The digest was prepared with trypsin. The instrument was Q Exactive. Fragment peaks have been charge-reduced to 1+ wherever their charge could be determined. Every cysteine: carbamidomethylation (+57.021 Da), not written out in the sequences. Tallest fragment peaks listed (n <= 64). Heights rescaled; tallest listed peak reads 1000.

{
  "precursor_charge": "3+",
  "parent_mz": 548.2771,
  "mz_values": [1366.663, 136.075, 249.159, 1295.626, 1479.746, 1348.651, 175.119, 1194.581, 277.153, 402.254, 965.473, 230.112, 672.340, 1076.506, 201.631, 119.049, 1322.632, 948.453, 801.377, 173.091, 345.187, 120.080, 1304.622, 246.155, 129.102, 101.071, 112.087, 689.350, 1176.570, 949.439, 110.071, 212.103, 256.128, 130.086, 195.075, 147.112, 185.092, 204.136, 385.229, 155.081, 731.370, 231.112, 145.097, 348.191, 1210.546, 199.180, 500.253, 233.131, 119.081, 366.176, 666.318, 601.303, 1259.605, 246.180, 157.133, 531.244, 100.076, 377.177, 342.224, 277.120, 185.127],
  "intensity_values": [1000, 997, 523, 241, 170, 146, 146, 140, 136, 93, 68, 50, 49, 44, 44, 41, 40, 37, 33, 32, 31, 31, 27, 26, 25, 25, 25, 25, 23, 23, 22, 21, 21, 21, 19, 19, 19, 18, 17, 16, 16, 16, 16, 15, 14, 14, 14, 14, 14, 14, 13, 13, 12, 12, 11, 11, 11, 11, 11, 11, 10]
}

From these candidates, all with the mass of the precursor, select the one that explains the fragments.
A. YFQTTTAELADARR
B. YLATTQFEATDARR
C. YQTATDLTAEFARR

Answer: B

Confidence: firm
Annotated peaks:
immonium Q: 101.071
immonium R-NH3: 112.087
immonium F: 120.080
immonium Y: 136.075
int. AT-CO: 145.097
int. AT-H2O: 155.081
int. LA-CO: 157.133
int. AT: 173.091
y1: 175.119
int. LA: 185.127
y3 2+: 201.631
int. TQ-H2O: 212.103
int. TQ: 230.112
a2: 249.159
b2: 277.153
y6 2+: 345.187
b3: 348.191
int. TQF: 377.177
y3-NH3: 385.229
y3: 402.254
y4-NH3: 500.253
y5-NH3: 601.303
y6-NH3: 672.340
y13-H2O 2+: 731.370
y7-NH3: 801.377
y8-NH3: 948.453
y8: 965.473
y9-NH3: 1076.506
y10-H2O: 1176.570
y10: 1194.581
y11: 1295.626
y12-H2O: 1348.651
y12: 1366.663
y13: 1479.746